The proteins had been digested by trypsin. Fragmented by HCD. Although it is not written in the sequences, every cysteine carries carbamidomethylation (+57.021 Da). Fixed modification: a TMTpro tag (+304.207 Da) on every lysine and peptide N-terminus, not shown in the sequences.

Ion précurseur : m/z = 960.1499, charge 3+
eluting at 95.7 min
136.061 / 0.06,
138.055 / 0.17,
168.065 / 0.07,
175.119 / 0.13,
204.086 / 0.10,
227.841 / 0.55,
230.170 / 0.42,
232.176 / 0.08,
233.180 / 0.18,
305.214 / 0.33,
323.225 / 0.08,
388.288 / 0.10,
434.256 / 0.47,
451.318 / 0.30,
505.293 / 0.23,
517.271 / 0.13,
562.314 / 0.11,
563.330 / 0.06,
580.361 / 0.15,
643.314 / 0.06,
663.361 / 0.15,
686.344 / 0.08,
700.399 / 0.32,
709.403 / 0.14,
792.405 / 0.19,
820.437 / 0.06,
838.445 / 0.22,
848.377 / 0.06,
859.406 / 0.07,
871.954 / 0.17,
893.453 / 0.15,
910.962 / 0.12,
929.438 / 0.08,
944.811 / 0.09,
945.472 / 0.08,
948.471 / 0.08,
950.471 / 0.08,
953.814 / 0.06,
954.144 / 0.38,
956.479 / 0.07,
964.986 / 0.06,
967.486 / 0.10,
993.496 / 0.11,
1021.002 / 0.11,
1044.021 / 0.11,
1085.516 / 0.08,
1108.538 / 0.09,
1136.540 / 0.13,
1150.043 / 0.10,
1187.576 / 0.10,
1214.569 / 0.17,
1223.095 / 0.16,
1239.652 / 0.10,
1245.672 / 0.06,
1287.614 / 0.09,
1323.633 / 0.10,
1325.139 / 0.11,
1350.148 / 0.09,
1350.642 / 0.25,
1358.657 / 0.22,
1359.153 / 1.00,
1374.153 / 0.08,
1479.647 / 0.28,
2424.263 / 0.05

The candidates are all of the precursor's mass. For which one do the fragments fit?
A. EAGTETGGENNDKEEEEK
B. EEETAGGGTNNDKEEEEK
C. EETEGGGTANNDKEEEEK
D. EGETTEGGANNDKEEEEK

Result: A, EAGTETGGENNDKEEEEK. The counts of b and y ions that match are 27 for A, 16 for B, 16 for C and 16 for D.

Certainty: 99%
Marked peaks: cleaved tag at 305.21 | b1 at 434.26 | y1 at 451.32 | b2 at 505.29 | b3 at 562.31 | y2-17 at 563.33 | y2 at 580.36 | b4 at 663.36 | y6(2+) at 700.40 | y3 at 709.40 | b5 at 792.41 | y4-18 at 820.44 | y4 at 838.45 | y9(2+) at 871.95 | b6 at 893.45 | b7 at 950.47 | precursor-18(3+) at 954.14 | b13(2+) at 956.48 | y11(2+) at 964.99 | y5 at 967.49 | y12(2+) at 993.50 | b14(2+) at 1021.00 | y13(2+) at 1044.02 | b15(2+) at 1085.52 | y14(2+) at 1108.54 | b9 at 1136.54 | b16(2+) at 1150.04 | y16(2+) at 1187.58 | b17(2+) at 1214.57 | y17(2+) at 1223.10 | b12 at 1479.65